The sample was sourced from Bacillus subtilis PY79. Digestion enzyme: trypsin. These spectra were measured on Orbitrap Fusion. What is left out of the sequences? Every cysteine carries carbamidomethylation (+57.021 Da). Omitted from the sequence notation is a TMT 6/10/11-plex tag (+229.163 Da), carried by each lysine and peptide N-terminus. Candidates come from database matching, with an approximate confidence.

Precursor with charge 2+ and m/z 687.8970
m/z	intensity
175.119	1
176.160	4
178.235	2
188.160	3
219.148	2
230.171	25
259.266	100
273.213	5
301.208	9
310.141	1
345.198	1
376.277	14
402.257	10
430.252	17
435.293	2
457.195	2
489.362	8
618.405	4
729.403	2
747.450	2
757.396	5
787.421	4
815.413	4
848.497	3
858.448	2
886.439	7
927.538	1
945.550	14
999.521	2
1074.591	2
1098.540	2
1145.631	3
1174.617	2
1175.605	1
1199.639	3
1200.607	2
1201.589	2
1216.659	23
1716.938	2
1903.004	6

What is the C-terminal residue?
K (lysine).

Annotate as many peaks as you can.
376.277  y1 +K
489.362  y2 +L
618.405  y3 +E
747.450  y4 +E
848.497  y5 +T
945.550  y6 +P
1074.591  y7 +E
301.208  b1 +A
430.252  b2 +E
757.396  b5 +PTE
886.439  b6 +E
999.521  b7 +L
927.538  y6-18
273.213  a1
402.257  a2
729.403  a5
858.448  a6
457.195  int(EPTE)
230.171  intact tag

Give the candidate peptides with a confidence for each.
AEPTEELK
Confidence in the match: almost certain

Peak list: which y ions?
y1, y2, y3, y4, y5, y6 and y7.

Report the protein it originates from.
Putative phosphoesterase YjcG (yjcG, O31629), residues 86 to 93.

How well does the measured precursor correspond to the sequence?
The m/z should be 687.8977 in theory, so the error is -1.0 ppm.